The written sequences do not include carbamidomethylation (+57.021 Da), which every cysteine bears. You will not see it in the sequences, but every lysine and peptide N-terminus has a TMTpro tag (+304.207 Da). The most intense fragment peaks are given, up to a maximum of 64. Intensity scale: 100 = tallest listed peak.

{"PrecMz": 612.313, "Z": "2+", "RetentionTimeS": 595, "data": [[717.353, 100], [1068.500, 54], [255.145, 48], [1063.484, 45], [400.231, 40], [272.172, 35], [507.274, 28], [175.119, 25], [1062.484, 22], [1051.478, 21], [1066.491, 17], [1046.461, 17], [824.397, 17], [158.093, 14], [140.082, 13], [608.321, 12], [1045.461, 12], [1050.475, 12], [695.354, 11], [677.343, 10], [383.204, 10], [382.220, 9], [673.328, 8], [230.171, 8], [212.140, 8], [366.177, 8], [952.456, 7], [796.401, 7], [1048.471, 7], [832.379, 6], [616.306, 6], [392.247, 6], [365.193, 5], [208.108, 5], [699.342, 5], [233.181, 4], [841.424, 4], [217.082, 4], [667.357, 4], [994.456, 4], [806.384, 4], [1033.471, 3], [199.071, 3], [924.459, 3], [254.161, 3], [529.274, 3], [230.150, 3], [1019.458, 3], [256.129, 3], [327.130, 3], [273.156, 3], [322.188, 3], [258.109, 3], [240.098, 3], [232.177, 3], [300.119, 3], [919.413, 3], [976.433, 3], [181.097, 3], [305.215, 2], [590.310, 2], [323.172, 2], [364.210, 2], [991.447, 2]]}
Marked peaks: y1 at 175.12; y2 at 272.17; y3 at 400.23; y4 at 529.27; y6 at 717.35; y7 at 832.38; b1 at 392.25; b2 at 507.27; b4 at 695.35; b5 at 824.40; b6 at 952.46; y1-17 at 158.09; y2-18 at 254.16; y2-17 at 255.15; y3-18 at 382.22; y3-17 at 383.20; y6-18 at 699.34; b4-18 at 677.34; b5-18 at 806.38; a4 at 667.36; a5 at 796.40; a6 at 924.46; int EQ-18 at 240.10; int EQ at 258.11; whole tag at 305.22
Peptide: SDSTEQPR
How sure: 70%
Other possibilities: something unlisted, 30%

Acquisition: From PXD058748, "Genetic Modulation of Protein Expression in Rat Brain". The sample material stems from Rattus norvegicus. The sample: material: whole brain. Peptides were produced with trypsin as the protease. Peptides were fragmented with HCD and the spectra were recorded on Orbitrap Fusion.